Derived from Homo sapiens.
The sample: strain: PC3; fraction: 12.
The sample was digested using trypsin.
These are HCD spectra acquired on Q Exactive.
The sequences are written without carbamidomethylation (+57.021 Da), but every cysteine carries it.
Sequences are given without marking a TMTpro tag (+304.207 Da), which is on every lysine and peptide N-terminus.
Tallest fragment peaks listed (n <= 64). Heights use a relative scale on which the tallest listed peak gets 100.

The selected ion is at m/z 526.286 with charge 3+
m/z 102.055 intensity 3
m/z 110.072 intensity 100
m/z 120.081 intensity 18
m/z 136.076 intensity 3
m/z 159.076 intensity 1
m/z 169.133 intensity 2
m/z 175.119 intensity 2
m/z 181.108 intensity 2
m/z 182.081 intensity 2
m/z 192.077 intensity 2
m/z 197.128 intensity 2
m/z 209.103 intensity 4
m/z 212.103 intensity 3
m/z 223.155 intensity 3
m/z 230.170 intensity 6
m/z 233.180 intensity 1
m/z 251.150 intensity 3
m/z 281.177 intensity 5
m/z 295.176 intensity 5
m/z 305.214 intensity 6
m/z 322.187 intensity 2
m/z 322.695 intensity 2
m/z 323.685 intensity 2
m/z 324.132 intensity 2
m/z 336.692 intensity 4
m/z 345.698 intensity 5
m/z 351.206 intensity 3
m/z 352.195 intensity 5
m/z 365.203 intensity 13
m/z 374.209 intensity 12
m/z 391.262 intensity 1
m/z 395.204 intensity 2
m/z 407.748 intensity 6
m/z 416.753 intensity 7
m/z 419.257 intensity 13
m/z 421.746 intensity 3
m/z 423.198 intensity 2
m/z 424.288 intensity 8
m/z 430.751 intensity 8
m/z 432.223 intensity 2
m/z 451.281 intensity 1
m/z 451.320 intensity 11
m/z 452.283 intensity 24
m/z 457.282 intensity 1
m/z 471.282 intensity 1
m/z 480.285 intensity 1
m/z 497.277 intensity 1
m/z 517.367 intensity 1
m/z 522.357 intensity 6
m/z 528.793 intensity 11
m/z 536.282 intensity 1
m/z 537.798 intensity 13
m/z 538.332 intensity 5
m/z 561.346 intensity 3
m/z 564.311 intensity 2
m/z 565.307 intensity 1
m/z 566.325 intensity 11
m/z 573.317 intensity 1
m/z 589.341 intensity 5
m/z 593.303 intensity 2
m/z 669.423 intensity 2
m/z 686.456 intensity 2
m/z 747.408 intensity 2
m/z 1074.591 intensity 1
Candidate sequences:
* FHTGLVDAHLY (0.99)
Monoisotopic mass: 1575.8370 Da; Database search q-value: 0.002; Taxon: Homo sapiens; Observed mass: 1575.836 Da; Peptide ends: one end was not made by the enzyme; Stretches of unproven order: H9-L10
Marked peaks:
mz,ion
182.081,y1
432.223,y3
452.283,b1
589.341,b2
295.176,b2 2+
345.698,b3 2+
747.408,b4
374.209,b4 2+
430.751,b5 2+
480.285,b6 2+
1074.591,b7
537.798,b7 2+
573.317,b8 2+
336.692,b3-H2O 2+
365.203,b4-H2O 2+
421.746,b5-H2O 2+
471.282,b6-H2O 2+
528.793,b7-H2O 2+
564.311,b8-H2O 2+
424.288,a1
561.346,a2
159.076,int. TG
181.108,int. AH-CO
209.103,int. AH
223.155,int. HL-CO
251.150,int. HL
322.187,int. AHL
324.132,int. DAH
423.198,int. VDAH
110.072,imm H
120.081,imm F
136.076,imm Y
305.214,intact tag